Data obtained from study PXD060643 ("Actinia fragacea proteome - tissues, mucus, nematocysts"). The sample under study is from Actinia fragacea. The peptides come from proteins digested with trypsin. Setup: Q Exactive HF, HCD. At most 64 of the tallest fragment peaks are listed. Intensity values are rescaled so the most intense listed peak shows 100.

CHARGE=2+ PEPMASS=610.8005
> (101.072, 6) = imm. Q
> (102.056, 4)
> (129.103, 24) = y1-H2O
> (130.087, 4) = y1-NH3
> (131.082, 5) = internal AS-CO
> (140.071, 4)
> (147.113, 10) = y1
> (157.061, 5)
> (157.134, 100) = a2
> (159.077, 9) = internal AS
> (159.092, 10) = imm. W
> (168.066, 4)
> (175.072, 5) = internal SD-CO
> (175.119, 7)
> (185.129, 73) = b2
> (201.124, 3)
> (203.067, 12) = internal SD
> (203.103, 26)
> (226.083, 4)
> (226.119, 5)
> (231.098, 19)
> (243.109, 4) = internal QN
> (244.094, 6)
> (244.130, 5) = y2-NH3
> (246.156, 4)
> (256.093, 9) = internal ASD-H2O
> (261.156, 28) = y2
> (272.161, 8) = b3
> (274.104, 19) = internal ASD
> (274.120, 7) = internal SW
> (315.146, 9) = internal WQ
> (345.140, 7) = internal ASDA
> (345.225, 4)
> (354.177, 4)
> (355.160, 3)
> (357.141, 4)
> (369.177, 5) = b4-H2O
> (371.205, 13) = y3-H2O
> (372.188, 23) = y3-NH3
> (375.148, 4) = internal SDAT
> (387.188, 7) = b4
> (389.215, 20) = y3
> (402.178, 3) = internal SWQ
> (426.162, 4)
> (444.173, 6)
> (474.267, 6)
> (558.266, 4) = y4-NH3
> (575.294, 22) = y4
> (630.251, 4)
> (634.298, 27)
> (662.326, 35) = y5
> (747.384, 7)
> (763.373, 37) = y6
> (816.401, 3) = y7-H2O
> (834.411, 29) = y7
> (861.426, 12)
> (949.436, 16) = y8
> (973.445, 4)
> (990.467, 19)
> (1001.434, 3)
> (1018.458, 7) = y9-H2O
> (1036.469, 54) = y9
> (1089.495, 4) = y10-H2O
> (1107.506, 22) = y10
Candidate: LASDATSWQNK
Posterior probability: 99%
Modifications: none | Formula: C52H81N15O19 | Calculated mass: 1219.5833 Da | Cleavages seen: 10 of 10 | Source protein: Major antigen-like (LOC116302485, A0A6P8ILG1) | Measured neutral mass: 1219.586 Da